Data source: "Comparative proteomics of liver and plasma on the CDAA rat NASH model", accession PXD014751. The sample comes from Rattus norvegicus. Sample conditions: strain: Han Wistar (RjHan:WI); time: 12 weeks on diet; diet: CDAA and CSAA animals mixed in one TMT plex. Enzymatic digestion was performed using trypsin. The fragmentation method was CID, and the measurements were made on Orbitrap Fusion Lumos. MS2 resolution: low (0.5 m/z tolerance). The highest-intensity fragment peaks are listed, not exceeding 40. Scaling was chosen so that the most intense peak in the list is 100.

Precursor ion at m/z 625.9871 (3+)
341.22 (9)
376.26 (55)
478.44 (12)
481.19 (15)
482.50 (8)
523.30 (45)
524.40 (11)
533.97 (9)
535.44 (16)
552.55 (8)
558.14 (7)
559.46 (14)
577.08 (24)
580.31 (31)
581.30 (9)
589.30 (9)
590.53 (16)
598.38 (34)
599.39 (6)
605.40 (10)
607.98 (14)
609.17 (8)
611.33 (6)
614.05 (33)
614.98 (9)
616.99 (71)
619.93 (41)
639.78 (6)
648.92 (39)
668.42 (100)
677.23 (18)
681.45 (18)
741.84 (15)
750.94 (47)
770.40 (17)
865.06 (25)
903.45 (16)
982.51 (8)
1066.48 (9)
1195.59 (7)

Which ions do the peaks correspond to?
376.26	y1 +K(+229.16)
523.30	y2 +F
580.31	y3 +G
681.45	y4 +T
341.22	y4++
903.45	b6
1066.48	b7 +Y
533.97	b7++
1195.59	b8 +E
598.38	b8++
648.92	b9++ +T
677.23	b10++ +G
750.94	b11++ +F
478.44	y6-H2O++
770.40	b5-H2O
589.30	b8-H2O++
639.78	b9-H2O++
668.42	b10-H2O++
741.84	b11-H2O++
619.93	precursor-H2O+++
524.40	y2 M+1
581.30	y3 M+1

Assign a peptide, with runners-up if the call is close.
(+229.16)-WVDGTDYETGFK(+229.16)
Reliability: very high, 99%
Alternative assignments: none

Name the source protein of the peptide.
Asialoglycoprotein receptor 1 (Asgr1, P02706), residues 222 to 233.